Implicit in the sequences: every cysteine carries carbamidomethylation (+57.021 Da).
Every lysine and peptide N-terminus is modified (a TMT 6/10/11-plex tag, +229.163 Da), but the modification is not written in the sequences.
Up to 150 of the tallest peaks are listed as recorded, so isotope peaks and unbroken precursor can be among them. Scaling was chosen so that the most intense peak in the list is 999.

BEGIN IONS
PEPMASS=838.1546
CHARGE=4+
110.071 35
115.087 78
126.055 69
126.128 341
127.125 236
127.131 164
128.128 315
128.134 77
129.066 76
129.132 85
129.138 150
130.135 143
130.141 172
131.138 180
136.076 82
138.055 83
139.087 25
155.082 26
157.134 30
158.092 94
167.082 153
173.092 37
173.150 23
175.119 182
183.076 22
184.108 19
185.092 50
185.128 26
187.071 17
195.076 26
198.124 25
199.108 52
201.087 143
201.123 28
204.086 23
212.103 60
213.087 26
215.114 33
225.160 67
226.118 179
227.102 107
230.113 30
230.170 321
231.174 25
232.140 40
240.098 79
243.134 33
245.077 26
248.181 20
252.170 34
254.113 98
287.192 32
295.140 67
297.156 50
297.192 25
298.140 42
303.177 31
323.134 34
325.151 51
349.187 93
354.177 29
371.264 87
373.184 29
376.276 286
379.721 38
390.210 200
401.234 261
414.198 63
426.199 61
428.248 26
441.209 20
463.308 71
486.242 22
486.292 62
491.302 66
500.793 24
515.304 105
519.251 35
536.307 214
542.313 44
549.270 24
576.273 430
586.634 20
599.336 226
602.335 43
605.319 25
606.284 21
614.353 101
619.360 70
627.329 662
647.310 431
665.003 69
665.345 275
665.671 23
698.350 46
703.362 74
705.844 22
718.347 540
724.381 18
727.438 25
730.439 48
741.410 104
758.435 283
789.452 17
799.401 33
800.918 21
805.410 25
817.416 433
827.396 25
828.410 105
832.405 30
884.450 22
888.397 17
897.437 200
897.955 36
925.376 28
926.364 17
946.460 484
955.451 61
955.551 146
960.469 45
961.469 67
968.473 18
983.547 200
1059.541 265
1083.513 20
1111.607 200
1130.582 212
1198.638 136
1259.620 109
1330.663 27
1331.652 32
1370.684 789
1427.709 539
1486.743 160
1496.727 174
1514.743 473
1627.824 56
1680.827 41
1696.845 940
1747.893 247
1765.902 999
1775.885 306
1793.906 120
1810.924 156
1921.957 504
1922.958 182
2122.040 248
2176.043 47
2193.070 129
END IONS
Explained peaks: y1 +R at 175.12, y2 +G at 232.14, y3 +A at 303.18, y4 +S at 390.21, y5 +E at 519.25, y6 +G at 576.27, y7 +A at 647.31, y8 +A at 718.35, y9 +V at 817.42, y10 +E at 946.46, y11 +I at 1059.54, y12 +A at 1130.58, y13 +E at 1259.62, y14 +A at 1330.66, b5 at 758.44, b5²⁺ at 379.72, b6²⁺ +P at 428.25, b7 +Q at 983.55, b8 +Q at 1111.61, b9 +S at 1198.64, b11 +GD at 1370.68, b12 +G at 1427.71, b13 +S at 1514.74, b14 +L at 1627.82, y1-NH3 at 158.09, y2-NH3 at 215.11, y4-NH3 at 373.18, y9-H2O at 799.40, b5-NH3 at 741.41, b12-NH3²⁺ at 705.84, b13-H2O at 1496.73, b14-H2O²⁺ at 805.41, b15-H3PO4 at 1696.85, b16-H3PO4 at 1793.91, b17-H3PO4 at 1921.96, b19-H3PO4 at 2122.04, b20-H3PO4 at 2193.07, a5 at 730.44, a7 at 955.55, a13 at 1486.74, int. AG at 129.07, int. AI-CO at 157.13, int. AE-CO at 173.09, int. AE-H2O at 183.08, int. AI at 185.13, int. GE at 187.07, int. PQ-CO at 198.12, int. EP-CO at 199.11, int. AE at 201.09, int. SL at 201.12, int. PQ at 226.12, int. EP at 227.10, int. IE at 243.13, int. PQA at 297.16, int. PQQ at 354.18, int. PQAE at 426.20, int. PQQS at 441.21, cleaved tag at 230.17, reporter ion at 126.13, reporter ion at 127.13, reporter ion at 127.13, reporter ion at 128.13, reporter ion at 128.13, reporter ion at 129.13, reporter ion at 129.14, reporter ion at 130.14, reporter ion at 130.14, reporter ion at 131.14, cleaved tag+i at 231.17, b17-H3PO4+i at 1922.96
Best candidate: RVSGEPQQSGDGSLS(ph)PQAEAIEVAAGESAGR, 0.99
Molecular formula: C131[13C]4H223N41[15N]O55P | Precursor error: +3.2 ppm | Matched intensity: 64% | Bonds covered: 23 of 30 | From protein: Chloride intracellular channel protein 6 (CLIC6, Q96NY7) | Organism: Homo sapiens | Stretches of unproven order: R1-E5, G10-D11, S15-Q17

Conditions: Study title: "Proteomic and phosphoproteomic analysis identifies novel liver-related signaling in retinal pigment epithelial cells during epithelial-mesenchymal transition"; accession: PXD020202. Derived from Homo sapiens. The sample: strain: hiPSC-derived retinal pigment epithelium (from IMR-90 fibroblast iPSCs); material: cells. The sample was digested using trypsin. Spectra from Q Exactive. Multiply charged fragments may be listed at their singly charged m/z, since the data were charge-deconvoluted.